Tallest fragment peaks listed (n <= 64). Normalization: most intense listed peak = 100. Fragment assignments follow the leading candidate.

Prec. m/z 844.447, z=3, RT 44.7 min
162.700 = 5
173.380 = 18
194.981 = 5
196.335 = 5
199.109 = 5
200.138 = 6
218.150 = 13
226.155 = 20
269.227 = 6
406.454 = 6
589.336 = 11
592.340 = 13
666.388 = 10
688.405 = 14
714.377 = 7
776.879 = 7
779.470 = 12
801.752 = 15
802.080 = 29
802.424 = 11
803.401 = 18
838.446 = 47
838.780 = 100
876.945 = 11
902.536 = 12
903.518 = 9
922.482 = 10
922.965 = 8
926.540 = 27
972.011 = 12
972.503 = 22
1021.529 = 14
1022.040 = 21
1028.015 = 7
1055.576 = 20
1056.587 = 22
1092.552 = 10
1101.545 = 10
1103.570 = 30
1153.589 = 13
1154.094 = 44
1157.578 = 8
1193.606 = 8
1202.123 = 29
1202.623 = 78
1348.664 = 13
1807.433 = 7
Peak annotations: 218.150: y2 +AK | 666.388: y6 | 779.470: y7 +L | 926.540: y8 +F | 1055.576: y9 +E | 592.340: y10++ +K | 714.377: y12++ +ED | 922.482: y16++ | 972.011: y17++ +V | 1021.529: y18++ +V | 1153.589: y20++ +TY | 1202.123: y21++ +P | 801.752: y21+++ | 226.155: b2 +KP | 589.336: b5 +TYV | 688.405: b6 +V | 902.536: b8 +TL | 1348.664: b12 | 803.401: b14++ +KE | 876.945: b15++ +F | 1157.578: b20++ | 200.138: y2-H2O | 1193.606: y21-NH3++ | 1092.552: b19-NH3++ | 838.446: p-H2O+++ | 838.780: p-NH3+++ | 199.109: int PT | 802.080: y21+++ iso1 | 1022.040: y18++ iso1 | 1056.587: y9 iso1 | 1202.623: y21++ iso1
What it could be:
#1 KPTYVVTLSDEDKEFLTSFIAK	99%
Modifications: none
Theoretical neutral mass: 2530.3207 Da
Intensity explained: 76%
Protein match: Integrase core domain protein (FEAC_30040, A0A0D8FQ37)
Protein positions: 27-48

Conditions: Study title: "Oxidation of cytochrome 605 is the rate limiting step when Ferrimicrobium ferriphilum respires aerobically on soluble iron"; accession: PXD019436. The specimen is from Ferrimicrobium acidiphilum DSM 19497. Experimental condition: strain: DSM 19497; material: cells. Proteins were cut into peptides with trypsin. Fragment spectra were generated by HCD and measured on Orbitrap Fusion.